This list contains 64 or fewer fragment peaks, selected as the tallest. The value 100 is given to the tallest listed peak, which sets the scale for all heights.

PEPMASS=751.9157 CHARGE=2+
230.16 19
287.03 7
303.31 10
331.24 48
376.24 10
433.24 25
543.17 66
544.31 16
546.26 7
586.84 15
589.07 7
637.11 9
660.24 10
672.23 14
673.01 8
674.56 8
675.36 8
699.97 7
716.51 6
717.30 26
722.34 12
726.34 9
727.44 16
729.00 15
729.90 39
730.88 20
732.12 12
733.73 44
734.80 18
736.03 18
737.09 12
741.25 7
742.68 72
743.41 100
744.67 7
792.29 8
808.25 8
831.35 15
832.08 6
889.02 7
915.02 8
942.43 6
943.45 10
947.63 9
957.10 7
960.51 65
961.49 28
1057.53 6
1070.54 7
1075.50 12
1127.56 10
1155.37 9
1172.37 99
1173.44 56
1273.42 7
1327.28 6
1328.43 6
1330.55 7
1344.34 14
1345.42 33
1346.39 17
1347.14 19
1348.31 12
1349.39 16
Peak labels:
ion	m/z
y9	1172.37
parent-H2O²⁺	742.68
b3	543.17
y7	960.51
y9 isotope	1173.44
b1	331.24
y7 isotope	961.49
y5	717.30
y2	433.24
b3 isotope	544.31
y6	831.35
y9²⁺	586.84
b4	672.23
y8	1075.50
y1	376.24
b9	1127.56
y7-NH3	943.45
a1	303.31
y4	660.24
b7	957.10
b8	1070.54
y3	546.26
y8-H2O	1057.53
y7-H2O	942.43
Leading candidate: [TMT6plex]-TPDENGNLGK[TMT6plex] (near certain, 99%)
PTMs: a TMT 6/10/11-plex tag on the N-terminus and a TMT 6/10/11-plex tag on K10; Calculated mass: 1501.8142 Da; Error: +1.7 ppm; Matched intensity: 52%; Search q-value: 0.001; Protein: Zinc finger MYM-type protein 3 (Zmym3, Q9JLM4); Location: 797-806; Taxon: Mus musculus; Observed mass: 1501.817 Da

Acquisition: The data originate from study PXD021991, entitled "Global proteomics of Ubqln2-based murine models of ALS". Species in the dataset: Homo sapiens and Mus musculus. The sample: material: hippocampus; tmt channels: Ubqln2 knockout and wild type littermates mixed; method: TMT10-plex SPS-MS3, Orbitrap Fusion; fraction: 12. Digest: trypsin. Ion dissociation was performed by CID. Low-resolution MS/MS; allow 0.5 m/z on fragment masses.